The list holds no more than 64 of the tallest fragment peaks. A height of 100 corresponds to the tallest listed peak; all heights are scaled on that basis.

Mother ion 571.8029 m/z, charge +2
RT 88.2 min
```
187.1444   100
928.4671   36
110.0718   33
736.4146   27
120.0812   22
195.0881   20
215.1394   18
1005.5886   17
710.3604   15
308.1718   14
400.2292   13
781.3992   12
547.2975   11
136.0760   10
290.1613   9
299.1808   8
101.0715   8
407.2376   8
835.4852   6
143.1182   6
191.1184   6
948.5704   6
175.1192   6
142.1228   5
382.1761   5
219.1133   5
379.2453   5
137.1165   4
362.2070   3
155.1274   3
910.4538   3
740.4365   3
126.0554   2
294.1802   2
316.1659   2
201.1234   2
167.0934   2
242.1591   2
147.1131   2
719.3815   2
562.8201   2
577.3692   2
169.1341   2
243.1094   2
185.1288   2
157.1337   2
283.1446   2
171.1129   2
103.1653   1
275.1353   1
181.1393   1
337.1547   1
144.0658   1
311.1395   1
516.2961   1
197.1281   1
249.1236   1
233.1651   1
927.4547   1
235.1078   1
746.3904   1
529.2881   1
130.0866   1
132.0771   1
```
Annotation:
155.13,y1
242.16,y2
299.18,y3
400.23,y4
547.30,y5
710.36,y6
781.40,y7
928.47,y8
215.14,b2
362.21,b3
137.12,y1-18
529.29,y5-18
910.45,y8-18
197.13,b2-18
187.14,a2
191.12,internal-FA-28
219.11,internal-FA
235.11,internal-AY
249.12,internal-FT
283.14,internal-YF-28
311.14,internal-YF
382.18,internal-FAY
120.08,imm F
136.08,imm Y
Peptide call: TIFAYFTGSK[+8.0142]
How sure: 99%
PTMs: a heavy SILAC label on K10; Elemental formula: C49[13C]6H79N9[15N]2O15; Monoisotopic mass: 1141.5899 Da; Error: +1.2 ppm; Intensity explained: 57%; Bonds covered: 8 of 9; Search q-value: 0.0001; Protein match: Thioredoxin domain-containing protein 17 (TXNDC17, Q9BRA2); Residues: 26-35; Protein's organism: Homo sapiens

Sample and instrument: The sample was obtained from Homo sapiens. Conditions of this sample: strain: SNU-1; material: cells; health: stomach cancer; fraction: fraction 7. The proteins were cleaved with trypsin. For these measurements the instrument was Q Exactive and fragmentation was done by HCD.